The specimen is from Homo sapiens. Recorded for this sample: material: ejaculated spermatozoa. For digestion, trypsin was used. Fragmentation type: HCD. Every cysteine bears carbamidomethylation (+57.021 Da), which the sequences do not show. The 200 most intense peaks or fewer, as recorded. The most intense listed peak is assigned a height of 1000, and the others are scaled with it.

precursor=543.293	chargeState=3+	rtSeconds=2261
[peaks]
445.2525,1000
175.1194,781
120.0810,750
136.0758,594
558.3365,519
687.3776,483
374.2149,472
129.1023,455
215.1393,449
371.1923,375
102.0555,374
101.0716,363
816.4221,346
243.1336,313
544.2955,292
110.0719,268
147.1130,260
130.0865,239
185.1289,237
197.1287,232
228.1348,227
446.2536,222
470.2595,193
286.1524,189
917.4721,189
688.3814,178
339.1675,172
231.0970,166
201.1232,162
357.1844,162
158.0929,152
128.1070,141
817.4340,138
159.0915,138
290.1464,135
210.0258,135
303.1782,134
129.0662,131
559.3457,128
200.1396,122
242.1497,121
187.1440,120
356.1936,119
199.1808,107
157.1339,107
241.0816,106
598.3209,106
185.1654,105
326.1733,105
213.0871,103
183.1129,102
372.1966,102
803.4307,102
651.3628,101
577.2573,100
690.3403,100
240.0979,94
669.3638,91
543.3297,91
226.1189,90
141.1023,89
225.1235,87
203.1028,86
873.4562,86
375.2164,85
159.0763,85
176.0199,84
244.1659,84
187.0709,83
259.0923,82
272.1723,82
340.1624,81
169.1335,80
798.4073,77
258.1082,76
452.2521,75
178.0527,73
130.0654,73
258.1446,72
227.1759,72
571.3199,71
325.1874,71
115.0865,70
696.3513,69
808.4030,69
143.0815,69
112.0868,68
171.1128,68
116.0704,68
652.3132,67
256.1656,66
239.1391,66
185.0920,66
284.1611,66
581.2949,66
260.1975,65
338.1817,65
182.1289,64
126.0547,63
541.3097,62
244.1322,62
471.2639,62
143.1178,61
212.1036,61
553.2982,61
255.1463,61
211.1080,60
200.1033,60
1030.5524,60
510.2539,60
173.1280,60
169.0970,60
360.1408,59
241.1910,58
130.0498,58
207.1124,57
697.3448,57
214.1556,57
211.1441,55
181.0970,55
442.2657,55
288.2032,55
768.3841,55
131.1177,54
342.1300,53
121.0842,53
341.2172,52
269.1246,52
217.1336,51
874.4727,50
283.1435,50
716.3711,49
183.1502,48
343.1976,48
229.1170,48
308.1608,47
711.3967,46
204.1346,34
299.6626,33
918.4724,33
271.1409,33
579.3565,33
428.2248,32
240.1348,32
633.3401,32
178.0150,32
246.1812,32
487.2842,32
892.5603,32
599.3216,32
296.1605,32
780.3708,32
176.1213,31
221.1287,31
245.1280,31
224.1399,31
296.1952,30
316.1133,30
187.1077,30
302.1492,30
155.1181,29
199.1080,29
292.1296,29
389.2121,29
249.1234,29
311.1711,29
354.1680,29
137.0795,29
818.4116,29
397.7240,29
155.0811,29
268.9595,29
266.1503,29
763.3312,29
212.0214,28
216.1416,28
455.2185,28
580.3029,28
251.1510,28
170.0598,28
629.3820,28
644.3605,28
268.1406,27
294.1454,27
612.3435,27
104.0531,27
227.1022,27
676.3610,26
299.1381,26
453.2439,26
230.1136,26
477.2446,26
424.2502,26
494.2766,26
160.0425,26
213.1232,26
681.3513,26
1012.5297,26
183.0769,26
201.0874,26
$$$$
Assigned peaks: [(445.2525, "y4"), (175.1194, "y1"), (558.3365, "y5"), (687.3776, "y6"), (374.2149, "y3"), (215.1393, "a2"), (371.1923, "b3"), (102.0555, "imm(E)"), (101.0716, "imm(Q)"), (816.4221, "y7"), (243.1336, "b2"), (446.2536, "y4+i"), (470.2595, "b4"), (286.1524, "y2-17"), (917.4721, "y8"), (688.3814, "y6+i"), (357.1844, "y3-17"), (158.0929, "y1-17"), (303.1782, "y2"), (356.1936, "internal QVQ"), (598.3209, "b5"), (372.1966, "b3+i"), (669.3638, "y6-18"), (225.1235, "b2-18"), (375.2164, "y3+i"), (798.4073, "y7-18"), (452.2521, "b4-18"), (112.0868, "imm(R-17)"), (256.1656, "internal LAA"), (581.2949, "b5-17"), (541.3097, "y5-17"), (471.2639, "b4+i"), (1030.5524, "y9"), (360.1408, "internal TEE"), (442.2657, "a4"), (342.1300, "internal TEE-18"), (341.2172, "internal VQL"), (343.1976, "a3"), (711.3967, "b6"), (918.4724, "y8+i"), (271.1409, "internal AAQ"), (428.2248, "y4-17"), (599.3216, "b5+i"), (176.1213, "y1+i"), (354.1680, "b3-17"), (216.1416, "a2+i"), (580.3029, "b5-18")]
Proposed peptide: LEQVQLTEELAAQR (confidence 0.99)
Bond coverage: 12 of 13
Protein match: Coiled-coil domain-containing protein 81 (CCDC81, Q6ZN84)
Precursor neutral mass: 1626.857 Da
Order not shown by the fragments: L1-E2